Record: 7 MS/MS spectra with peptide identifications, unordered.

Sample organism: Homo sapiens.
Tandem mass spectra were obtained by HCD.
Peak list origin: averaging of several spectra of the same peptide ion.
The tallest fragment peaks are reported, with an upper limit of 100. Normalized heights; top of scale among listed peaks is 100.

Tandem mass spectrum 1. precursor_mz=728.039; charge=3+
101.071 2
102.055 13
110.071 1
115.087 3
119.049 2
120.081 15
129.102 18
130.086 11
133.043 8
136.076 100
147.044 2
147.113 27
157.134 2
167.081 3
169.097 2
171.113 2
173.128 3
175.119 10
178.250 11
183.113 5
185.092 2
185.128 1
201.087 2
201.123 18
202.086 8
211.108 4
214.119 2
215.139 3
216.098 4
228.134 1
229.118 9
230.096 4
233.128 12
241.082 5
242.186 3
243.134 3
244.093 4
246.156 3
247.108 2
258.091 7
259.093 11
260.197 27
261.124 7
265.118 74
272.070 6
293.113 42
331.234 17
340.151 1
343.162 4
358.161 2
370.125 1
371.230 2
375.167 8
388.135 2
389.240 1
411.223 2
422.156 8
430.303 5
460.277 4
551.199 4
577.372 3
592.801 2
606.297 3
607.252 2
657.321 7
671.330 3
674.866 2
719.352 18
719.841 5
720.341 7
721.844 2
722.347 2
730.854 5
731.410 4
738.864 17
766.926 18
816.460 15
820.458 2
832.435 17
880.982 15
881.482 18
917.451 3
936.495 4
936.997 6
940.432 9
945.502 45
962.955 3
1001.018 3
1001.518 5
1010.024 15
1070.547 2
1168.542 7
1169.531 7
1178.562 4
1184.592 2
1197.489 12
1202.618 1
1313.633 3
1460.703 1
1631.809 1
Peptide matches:
  YEEEVALRATAENEFVALK	almost certain, 99%
Modifications: none | Monoisotopic mass: 2181.0954 Da | Share of listed intensity explained: 68%
Fragment ions: 102.055: immonium E | 120.081: immonium F | 129.102: y1-H2O | 130.086: y1-NH3 | 136.076: immonium Y | 147.113: y1 | 157.134: int(AL-CO) | 171.113: int(VA) | 185.128: int(AL) | 201.087: int(AE) | 201.123: int(EV-CO) | 211.108: int(EV-H2O) | 216.098: int(EN-CO) | 229.118: int(EV) | 241.082: int(EE-H2O) | 242.186: y2-H2O | 244.093: int(EN) | 259.093: int(EE) | 260.197: y2 | 265.118: a2 | 293.113: b2 | 331.234: y3 | 340.151: int(EEV-H2O) | 358.161: int(EEV) | 370.125: int(EEE-H2O) | 388.135: int(EEE) | 422.156: b3 | 430.303: y4 | 551.199: b4 | 577.372: y5 | 674.866: y12 2+ | 731.410: y13 2+ | 766.926: y14 2+ | 816.460: y15 2+ | 820.458: y7 | 880.982: y16 2+ | 881.482: y16 2+ isotope | 936.495: y17-H2O 2+ | 936.997: y17-NH3 2+ | 945.502: y17 2+ | 1001.018: y18-H2O 2+ | 1001.518: y18-NH3 2+ | 1010.024: y18 2+

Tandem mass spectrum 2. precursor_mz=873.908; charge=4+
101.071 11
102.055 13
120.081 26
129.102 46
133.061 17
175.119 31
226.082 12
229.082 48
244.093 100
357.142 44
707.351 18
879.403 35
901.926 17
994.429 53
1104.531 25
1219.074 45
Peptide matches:
  [+42.0106]-ADQLTEEQVTEFKEAFSLFDKDGDGC[+57.0215]ITTR	highly likely, 90%
Modifications: acetylation on the N-terminus and carbamidomethylation on C26 | Monoisotopic mass: 3491.6039 Da | Share of listed intensity explained: 82% | From protein: Calmodulin-like protein 3 (CALML3, P27482) | Species: Homo sapiens
Fragment ions: 101.071: immonium Q | 102.055: immonium E | 120.081: immonium F | 175.119: y1 | 229.082: b2 | 244.093: int(DQ) | 357.142: b3 | 707.351: y6 | 879.403: y8 | 901.926: y16 2+ | 994.429: y9 | 1219.074: y21 2+

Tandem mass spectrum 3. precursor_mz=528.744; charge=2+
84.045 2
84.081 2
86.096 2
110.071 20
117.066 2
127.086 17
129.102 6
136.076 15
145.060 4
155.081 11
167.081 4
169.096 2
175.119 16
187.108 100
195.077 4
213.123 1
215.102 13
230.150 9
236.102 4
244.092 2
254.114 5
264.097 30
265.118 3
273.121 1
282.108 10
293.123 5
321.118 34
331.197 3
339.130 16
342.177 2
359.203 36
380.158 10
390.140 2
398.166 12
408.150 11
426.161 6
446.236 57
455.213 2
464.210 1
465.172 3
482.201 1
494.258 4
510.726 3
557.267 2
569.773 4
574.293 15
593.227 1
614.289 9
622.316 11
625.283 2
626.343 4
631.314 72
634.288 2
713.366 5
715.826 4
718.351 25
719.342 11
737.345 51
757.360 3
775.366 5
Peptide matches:
  HGSGSGQSPSR	almost certain, 99%
Modifications: none | Monoisotopic mass: 1055.4744 Da | Share of listed intensity explained: 39%
Fragment ions: 84.045: immonium Q-NH3 | 110.071: immonium H | 117.066: int(GS-CO) | 145.060: int(GS) | 175.119: y1 | 273.121: int(SGQ) | 342.177: y3-NH3 | 359.203: y3 | 398.166: b9 2+ | 446.236: y4 | 557.267: y5-NH3 | 574.293: y5 | 614.289: y6-NH3 | 631.314: y6 | 718.351: y7 | 757.360: y8-H2O | 775.366: y8

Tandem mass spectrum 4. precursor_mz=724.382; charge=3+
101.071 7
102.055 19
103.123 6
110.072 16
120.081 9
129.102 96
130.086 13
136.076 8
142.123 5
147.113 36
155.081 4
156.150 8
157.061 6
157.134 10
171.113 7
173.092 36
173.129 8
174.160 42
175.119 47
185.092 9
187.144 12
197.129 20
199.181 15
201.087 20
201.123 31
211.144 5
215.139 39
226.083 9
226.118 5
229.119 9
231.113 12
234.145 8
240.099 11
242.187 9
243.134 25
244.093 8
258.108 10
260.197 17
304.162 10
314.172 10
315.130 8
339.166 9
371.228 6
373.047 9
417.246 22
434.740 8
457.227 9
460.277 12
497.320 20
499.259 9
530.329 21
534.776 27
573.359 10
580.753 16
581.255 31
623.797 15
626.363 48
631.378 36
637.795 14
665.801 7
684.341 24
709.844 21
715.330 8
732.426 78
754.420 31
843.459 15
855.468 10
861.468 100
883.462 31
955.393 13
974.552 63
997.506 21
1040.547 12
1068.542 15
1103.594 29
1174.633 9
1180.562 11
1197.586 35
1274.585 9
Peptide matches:
  VRQLEQENAELETTLLER	almost certain, 99%
Modifications: none | Monoisotopic mass: 2170.1230 Da | Share of listed intensity explained: 61% | From protein: Keratin, type I cuticular Ha7 (KRT37, O76014) | Species: Homo sapiens
Fragment ions: 101.071: immonium Q | 102.055: immonium E | 120.081: b2-NH3 2+ | 173.092: int(AE-CO) | 175.119: y1 | 187.144: int(TL-CO) | 197.129: int(TL-H2O) | 201.087: int(AE) | 215.139: int(TL) | 226.083: int(EN-H2O) | 240.099: int(EQ-H2O) | 243.134: int(LE) | 244.093: int(EN) | 258.108: int(EQ) | 304.162: y2 | 314.172: int(AEL) | 315.130: int(ENA) | 417.246: y3 | 497.320: b4 | 499.259: b8 2+ | 530.329: y4 | 534.776: b9 2+ | 626.363: b5 | 631.378: y5 | 732.426: y6 | 754.420: b6 | 843.459: y7-H2O | 855.468: a7 | 861.468: y7 | 883.462: b7 | 974.552: y8 | 997.506: b8 | 1040.547: a9 | 1068.542: b9 | 1103.594: y9 | 1174.633: y10 | 1180.562: b10-NH3 | 1197.586: b10

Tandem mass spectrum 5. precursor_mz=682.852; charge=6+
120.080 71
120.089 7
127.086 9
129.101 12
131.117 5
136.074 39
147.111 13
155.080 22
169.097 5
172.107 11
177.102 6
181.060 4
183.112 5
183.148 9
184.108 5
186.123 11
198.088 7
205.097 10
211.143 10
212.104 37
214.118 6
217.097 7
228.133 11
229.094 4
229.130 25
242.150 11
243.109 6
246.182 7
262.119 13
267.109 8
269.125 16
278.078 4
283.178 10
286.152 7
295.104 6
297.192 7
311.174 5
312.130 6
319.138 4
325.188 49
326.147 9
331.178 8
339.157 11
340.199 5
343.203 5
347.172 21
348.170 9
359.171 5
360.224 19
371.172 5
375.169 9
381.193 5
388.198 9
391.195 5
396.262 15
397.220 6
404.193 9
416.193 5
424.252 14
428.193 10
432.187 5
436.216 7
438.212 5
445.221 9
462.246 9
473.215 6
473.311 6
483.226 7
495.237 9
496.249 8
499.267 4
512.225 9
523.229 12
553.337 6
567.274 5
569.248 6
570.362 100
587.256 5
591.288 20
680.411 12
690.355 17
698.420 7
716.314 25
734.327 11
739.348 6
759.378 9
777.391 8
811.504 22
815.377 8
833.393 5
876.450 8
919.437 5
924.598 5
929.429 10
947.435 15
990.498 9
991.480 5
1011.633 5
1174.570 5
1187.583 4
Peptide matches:
  FGGFGGPGGVGGLGGPGGFGPGGYPGGIHEVSVNQSLLQPLNVK	highly likely, 90%
Modifications: none | Monoisotopic mass: 4091.0653 Da | Share of listed intensity explained: 58% | From protein: Keratin, type II cytoskeletal 2 epidermal (KRT2, P35908) | Species: Homo sapiens
Fragment ions: 120.080: immonium F | 129.101: y1-H2O | 136.074: immonium Y | 147.111: y1 | 172.107: y3-NH3 2+ | 177.102: a2 | 205.097: b2 | 212.104: int(GGP) | 214.118: int(GGV) | 228.133: int(GGL) | 246.182: y2 | 262.119: b3 | 269.125: int(GGPG) | 311.174: int(PGGV) | 319.138: int(GGFG) | 325.188: int(PLN) | 343.203: y3-NH3 | 359.171: int(FGGP) | 360.224: y3 | 375.169: int(PGGY) | 416.193: int(PGGFG) | 424.252: int(PLNV) | 462.246: int(PGGIH) | 473.311: y4 | 495.237: a6 | 523.229: b6 | 553.337: y5-NH3 | 570.362: y5 | 591.288: int(PGGIHE) | 698.420: y6 | 716.314: b9-H2O | 734.327: b9 | 811.504: y7 | 815.377: b10-H2O | 833.393: b10 | 919.437: a12 | 924.598: y8 | 929.429: b12-H2O | 947.435: b12 | 1011.633: y9 | 1174.570: b15

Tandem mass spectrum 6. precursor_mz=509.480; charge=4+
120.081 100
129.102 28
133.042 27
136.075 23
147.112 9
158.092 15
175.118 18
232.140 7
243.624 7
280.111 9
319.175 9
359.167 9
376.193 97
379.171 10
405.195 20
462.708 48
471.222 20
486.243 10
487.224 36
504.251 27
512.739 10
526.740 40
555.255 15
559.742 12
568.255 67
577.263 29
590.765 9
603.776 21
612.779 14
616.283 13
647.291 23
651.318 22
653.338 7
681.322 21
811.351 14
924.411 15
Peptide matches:
  RVQC[+57.0215]HQDQTAC[+57.0215]FQGSGR	almost certain, 99%
Modifications: carbamidomethylation on C4 and carbamidomethylation on C11 | Monoisotopic mass: 2033.8908 Da | Share of listed intensity explained: 79%
Fragment ions: 120.081: b2-NH3 2+ | 133.042: immonium C(cam) | 158.092: y1-NH3 | 175.118: y1 | 232.140: y2 | 243.624: y5-H2O 2+ | 319.175: y3 | 359.167: y4-NH3 | 376.193: y4 | 405.195: b6 2+ | 462.708: b7 2+ | 486.243: y5-H2O | 487.224: y5-NH3 | 504.251: y5 | 526.740: b8 2+ | 568.255: b9-H2O 2+ | 577.263: b9 2+ | 603.776: b10-H2O 2+ | 612.779: b10 2+ | 651.318: y6 | 653.338: a5 | 681.322: b5 | 811.351: y7 | 924.411: b7

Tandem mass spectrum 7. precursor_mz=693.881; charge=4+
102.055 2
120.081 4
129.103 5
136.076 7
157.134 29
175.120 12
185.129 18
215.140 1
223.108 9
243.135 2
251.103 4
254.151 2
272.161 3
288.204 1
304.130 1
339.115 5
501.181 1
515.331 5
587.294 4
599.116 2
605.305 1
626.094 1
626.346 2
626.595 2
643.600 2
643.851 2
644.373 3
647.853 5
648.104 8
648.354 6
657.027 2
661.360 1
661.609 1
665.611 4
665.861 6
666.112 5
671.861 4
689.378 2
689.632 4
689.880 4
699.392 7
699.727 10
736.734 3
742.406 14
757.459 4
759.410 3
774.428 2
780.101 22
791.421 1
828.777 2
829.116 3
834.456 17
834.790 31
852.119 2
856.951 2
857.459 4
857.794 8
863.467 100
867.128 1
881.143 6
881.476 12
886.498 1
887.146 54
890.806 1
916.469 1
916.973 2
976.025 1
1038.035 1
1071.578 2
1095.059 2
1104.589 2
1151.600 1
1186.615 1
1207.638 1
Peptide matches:
  LASYLEKVRQLERDNAELENLIR	almost certain, 99%
Modifications: none | Monoisotopic mass: 2771.4930 Da | Share of listed intensity explained: 84%
Fragment ions: 102.055: immonium E | 136.076: immonium Y | 157.134: a2 | 175.120: y1 | 185.129: b2 | 215.140: int(LE-CO) | 223.108: int(SY-CO) | 243.135: int(LE) | 251.103: int(SY) | 254.151: b3-H2O | 272.161: b3 | 288.204: y2 | 515.331: y4 | 626.094: y20 4+ | 626.346: y20 4+ isotope | 626.595: y20 4+ 2nd isotope | 644.373: y5 | 647.853: y21 4+ | 648.104: y21 4+ isotope | 648.354: y21 4+ 2nd isotope | 665.611: y22 4+ | 665.861: y22 4+ isotope | 666.112: y22 4+ 2nd isotope | 671.861: y11 2+ | 689.378: parent-H2O 4+ | 689.632: parent-NH3 4+ | 689.880: parent-NH3 4+ isotope | 699.392: y17 3+ | 699.727: y17 3+ isotope | 742.406: y18 3+ | 757.459: y6 | 780.101: y19 3+ | 791.421: b20 3+ | 829.116: b21 3+ | 834.456: y20 3+ | 834.790: y20 3+ isotope | 856.951: y14 2+ | 863.467: y21 3+ | 886.498: y7 | 887.146: y22 3+ | 976.025: y16-NH3 2+ | 1071.578: y9 | 1104.589: y18-NH3 2+ | 1186.615: y10